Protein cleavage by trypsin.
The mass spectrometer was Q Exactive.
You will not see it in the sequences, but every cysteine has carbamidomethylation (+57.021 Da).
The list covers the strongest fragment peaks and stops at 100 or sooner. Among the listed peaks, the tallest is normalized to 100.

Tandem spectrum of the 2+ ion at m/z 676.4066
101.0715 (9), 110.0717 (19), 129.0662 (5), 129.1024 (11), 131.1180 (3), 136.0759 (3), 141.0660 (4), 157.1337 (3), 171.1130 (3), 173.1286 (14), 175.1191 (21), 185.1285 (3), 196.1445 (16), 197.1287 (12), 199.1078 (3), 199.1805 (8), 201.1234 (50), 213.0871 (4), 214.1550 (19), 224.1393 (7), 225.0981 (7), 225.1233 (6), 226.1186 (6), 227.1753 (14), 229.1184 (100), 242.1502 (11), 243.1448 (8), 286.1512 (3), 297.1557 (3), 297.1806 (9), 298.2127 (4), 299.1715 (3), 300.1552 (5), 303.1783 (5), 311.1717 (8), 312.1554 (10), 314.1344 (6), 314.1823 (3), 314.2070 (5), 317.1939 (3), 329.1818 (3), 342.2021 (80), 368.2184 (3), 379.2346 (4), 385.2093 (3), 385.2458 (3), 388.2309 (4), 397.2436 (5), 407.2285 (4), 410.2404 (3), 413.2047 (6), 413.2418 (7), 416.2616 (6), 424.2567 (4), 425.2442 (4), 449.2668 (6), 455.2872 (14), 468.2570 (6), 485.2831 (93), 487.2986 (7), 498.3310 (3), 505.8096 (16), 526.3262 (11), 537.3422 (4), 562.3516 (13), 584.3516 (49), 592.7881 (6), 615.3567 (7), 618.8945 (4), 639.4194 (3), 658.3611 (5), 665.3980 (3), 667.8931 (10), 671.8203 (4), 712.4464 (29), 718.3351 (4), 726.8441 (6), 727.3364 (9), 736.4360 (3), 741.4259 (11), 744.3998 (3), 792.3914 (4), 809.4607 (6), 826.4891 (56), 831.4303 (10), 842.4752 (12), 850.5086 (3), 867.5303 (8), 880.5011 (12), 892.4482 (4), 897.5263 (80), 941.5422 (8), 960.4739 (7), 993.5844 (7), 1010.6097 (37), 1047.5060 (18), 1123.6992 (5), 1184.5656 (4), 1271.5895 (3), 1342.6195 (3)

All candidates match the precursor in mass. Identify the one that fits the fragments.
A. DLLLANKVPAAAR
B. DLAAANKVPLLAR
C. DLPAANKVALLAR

A, which is DLLLANKVPAAAR.

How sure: 99%
Ions assigned: 157.1337 -> internal LA-CO, 175.1191 -> y1, 185.1285 -> internal LA, 197.1287 -> internal VP, 199.1805 -> internal LL-CO, 201.1234 -> a2, 227.1753 -> internal LL, 229.1184 -> b2, 243.1448 -> internal NK, 298.2127 -> internal LLA, 299.1715 -> internal LAN, 311.1717 -> internal PAAA, 314.1823 -> internal ANK, 314.2070 -> a3, 317.1939 -> y3, 342.2021 -> b3, 388.2309 -> y4, 449.2668 -> y9++, 455.2872 -> b4, 468.2570 -> y5-NH3, 485.2831 -> y5, 498.3310 -> a5, 505.8096 -> y10++, 526.3262 -> b5, 562.3516 -> y11++, 584.3516 -> y6, 618.8945 -> y12++, 667.8931 -> parent-NH3++, 712.4464 -> y7, 809.4607 -> y8-NH3, 826.4891 -> y8, 850.5086 -> b8-NH3, 867.5303 -> b8, 880.5011 -> y9-NH3, 897.5263 -> y9, 993.5844 -> y10-NH3, 1010.6097 -> y10, 1123.6992 -> y11